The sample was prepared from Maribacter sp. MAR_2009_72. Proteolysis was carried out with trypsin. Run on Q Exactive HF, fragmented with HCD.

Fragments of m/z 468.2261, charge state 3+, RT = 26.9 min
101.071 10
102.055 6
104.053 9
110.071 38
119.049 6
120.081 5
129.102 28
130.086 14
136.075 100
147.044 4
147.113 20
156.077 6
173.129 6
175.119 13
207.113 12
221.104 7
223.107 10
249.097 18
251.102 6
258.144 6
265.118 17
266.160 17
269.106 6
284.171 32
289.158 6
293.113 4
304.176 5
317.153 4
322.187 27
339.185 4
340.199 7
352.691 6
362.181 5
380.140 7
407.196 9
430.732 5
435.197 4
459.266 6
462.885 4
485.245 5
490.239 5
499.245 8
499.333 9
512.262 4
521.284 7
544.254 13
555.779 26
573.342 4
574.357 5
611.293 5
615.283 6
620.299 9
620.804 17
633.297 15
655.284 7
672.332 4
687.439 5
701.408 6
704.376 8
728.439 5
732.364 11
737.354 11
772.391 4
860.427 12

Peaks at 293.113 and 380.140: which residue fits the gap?
The spacing comes out at 87.027. That corresponds to serine (S), residue mass 87.032.

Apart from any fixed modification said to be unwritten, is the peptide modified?
Negative.

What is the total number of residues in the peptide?
11 amino acid residues.

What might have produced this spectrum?
1. YESYASEEIRR | 0.99

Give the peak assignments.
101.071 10 none
102.055 6 immonium E
104.053 9 none
110.071 38 none
119.049 6 none
120.081 5 none
129.102 28 none
130.086 14 none
136.075 100 immonium Y
147.044 4 none
147.113 20 none
156.077 6 none
173.129 6 none
175.119 13 y1
207.113 12 none
221.104 7 none
223.107 10 none
249.097 18 none
251.102 6 none
258.144 6 none
265.118 17 a2
266.160 17 none
269.106 6 none
284.171 32 none
289.158 6 none
293.113 4 b2
304.176 5 none
317.153 4 none
322.187 27 none
339.185 4 none
340.199 7 none
352.691 6 none
362.181 5 none
380.140 7 b3
407.196 9 none
430.732 5 y7²⁺
435.197 4 none
459.266 6 none
462.885 4 none
485.245 5 none
490.239 5 none
499.245 8 none
499.333 9 none
512.262 4 y8²⁺
521.284 7 none
544.254 13 none
555.779 26 y9²⁺
573.342 4 y4
574.357 5 none
611.293 5 y10-H2O²⁺
615.283 6 none
620.299 9 y10²⁺
620.804 17 none
633.297 15 none
655.284 7 none
672.332 4 none
687.439 5 none
701.408 6 none
704.376 8 none
728.439 5 none
732.364 11 none
737.354 11 none
772.391 4 y6-NH3
860.427 12 none

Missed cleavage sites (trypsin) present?
Number missed: 1, directly after R10.

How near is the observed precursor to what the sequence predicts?
The theoretical value, m/z 468.2248, yields a relative error of +2.9 ppm.